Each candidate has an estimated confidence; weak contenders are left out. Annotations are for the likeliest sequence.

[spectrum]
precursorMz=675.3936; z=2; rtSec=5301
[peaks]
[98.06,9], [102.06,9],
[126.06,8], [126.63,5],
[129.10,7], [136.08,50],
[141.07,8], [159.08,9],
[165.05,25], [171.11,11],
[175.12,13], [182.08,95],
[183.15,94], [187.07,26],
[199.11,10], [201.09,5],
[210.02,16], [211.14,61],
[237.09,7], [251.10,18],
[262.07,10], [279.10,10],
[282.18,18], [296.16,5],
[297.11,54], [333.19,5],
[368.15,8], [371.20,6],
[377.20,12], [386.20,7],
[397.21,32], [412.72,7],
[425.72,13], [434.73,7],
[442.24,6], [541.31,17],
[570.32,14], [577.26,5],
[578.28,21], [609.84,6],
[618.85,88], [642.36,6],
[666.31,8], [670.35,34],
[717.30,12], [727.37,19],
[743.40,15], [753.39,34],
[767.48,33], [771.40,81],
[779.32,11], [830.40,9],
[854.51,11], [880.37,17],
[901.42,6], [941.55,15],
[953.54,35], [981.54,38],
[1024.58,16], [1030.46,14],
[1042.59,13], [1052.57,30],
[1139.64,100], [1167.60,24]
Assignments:
175.12 → y1
767.48 → y7
854.51 → y8
941.55 → y9
1042.59 → y10
1139.64 → y11
570.32 → y11²⁺
618.85 → y12²⁺
211.14 → b2
1024.58 → y10-H2O
609.84 → y12-H2O²⁺
183.15 → a2
296.16 → internal PPT
Suggested sequence: LPPTSSPPLTLAR (high)
Modified residues: none
Calculated monoisotopic mass: 1348.7715 Da
Error: +0.9 ppm
Explained intensity: 33%
Protein's organism: Leishmania tarentolae
Precursor neutral mass: 1348.773 Da
Order not fixed by the main ion series: P7-A12
Apparently also in the isolation window: VRDAVETPIADY (2+, m/z 674.84): y1 182.08, y2 297.11, y3 368.15, b3 371.20, b4 442.24, b5 541.31, y5 578.28, b7 771.40, b9 981.54, b10 1052.57, b11 1167.60

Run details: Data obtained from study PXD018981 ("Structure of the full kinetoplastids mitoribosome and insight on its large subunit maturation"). Species in the dataset: Leishmania tarentolae and Trypanosoma cruzi cruzi. The sample was digested using trypsin. Mass spectrometer Q Exactive, fragmentation HCD.